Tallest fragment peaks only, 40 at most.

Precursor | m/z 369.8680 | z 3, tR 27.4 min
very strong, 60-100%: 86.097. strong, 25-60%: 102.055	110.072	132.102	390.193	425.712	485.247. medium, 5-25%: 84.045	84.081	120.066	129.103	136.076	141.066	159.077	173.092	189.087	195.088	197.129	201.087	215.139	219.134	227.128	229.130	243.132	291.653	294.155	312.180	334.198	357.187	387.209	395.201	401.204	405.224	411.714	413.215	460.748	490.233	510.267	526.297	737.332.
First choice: AERQPLGHVT
Chance of being right: 0.99
Modified residues: none | Formula: C47H78N16O15 | Matched intensity: 55% | Organism: Homo sapiens | Residues whose order the peaks leave open: A1-E2, G7-H8
Marked peaks: 84.045 [immonium E-H2O]; 86.097 [immonium L/I]; 102.055 [y1-H2O]; 110.072 [immonium H]; 120.066 [y1]; 173.092 [a2]; 195.088 [GH internal]; 201.087 [b2]; 219.134 [y2]; 291.653 [b5^2+]; 294.155 [GHV internal]; 312.180 [y6^2+]; 357.187 [b3]; 395.201 [y4-H2O]; 405.224 [PLGH internal]; 413.215 [y4]; 485.247 [b4]; 510.267 [y9-NH3^2+]; 526.297 [y5]

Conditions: In terms of species, the sample is from Homo sapiens. No protease was used to prepare these peptides. Precursors were fragmented using HCD; instrument: Q Exactive.